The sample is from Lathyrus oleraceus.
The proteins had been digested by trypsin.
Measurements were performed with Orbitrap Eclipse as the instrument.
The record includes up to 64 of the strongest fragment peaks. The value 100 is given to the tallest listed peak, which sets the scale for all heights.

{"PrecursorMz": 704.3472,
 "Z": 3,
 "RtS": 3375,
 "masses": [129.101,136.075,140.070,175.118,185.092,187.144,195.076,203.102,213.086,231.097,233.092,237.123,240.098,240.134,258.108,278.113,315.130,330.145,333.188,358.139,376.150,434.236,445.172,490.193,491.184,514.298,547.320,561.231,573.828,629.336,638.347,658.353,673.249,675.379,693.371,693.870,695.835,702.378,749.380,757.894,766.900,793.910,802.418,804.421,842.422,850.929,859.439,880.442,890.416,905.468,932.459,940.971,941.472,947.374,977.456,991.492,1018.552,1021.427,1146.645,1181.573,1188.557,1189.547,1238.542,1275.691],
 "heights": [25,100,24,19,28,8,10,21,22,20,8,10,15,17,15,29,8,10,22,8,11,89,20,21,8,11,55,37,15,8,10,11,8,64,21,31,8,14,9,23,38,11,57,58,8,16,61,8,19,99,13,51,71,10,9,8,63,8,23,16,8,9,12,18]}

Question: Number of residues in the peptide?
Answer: A total of 18 residues.

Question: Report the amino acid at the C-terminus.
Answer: The residue is arginine (R).

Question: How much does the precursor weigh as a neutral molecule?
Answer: 2110.020 Da, where the mass equals 3 times (m/z − 1.00728).

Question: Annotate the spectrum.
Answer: 175.12 -> y1; 333.19 -> y3; 434.24 -> y4; 547.32 -> y5; 675.38 -> y6; 804.42 -> y7; 905.47 -> y8; 1018.55 -> y9; 1146.65 -> y10; 573.83 -> y10^2+; 1275.69 -> y11; 638.35 -> y11^2+; 702.38 -> y12^2+; 766.90 -> y13^2+; 802.42 -> y14^2+; 859.44 -> y15^2+; 940.97 -> y16^2+; 991.49 -> y17^2+; 231.10 -> b2; 658.35 -> y6-NH3; 693.37 -> y12-H2O^2+; 693.87 -> y12-NH3^2+; 757.89 -> y13-H2O^2+; 793.91 -> y14-NH3^2+; 850.93 -> y15-NH3^2+; 932.46 -> y16-NH3^2+; 213.09 -> b2-H2O; 376.15 -> b3-H2O; 490.19 -> b4-H2O; 561.23 -> b5-H2O; 947.37 -> b8-H2O; 1188.56 -> b10-H2O; 1189.55 -> b10-NH3; 203.10 -> a2; 240.10 -> EQ-H2O internal; 258.11 -> EQ internal; 278.11 -> YN internal; 315.13 -> NAE internal; 136.08 -> imm Y; 941.47 -> y16^2+ isotope

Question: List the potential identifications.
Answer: ETYNAEQEKLTEQITSAR (prob. 0.99)

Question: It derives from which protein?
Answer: Mg-protoporphyrin IX chelatase (ChlI, G9FRT5, Pisum sativum), residues 315 to 332.

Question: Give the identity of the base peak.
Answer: Peak m/z 136.075 -> imm Y: the immonium ion of tyrosine.

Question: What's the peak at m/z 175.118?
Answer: You are looking at y1 at m/z 175.118, which corresponds to the last residue (R), charge 1+.

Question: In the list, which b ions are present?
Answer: b2.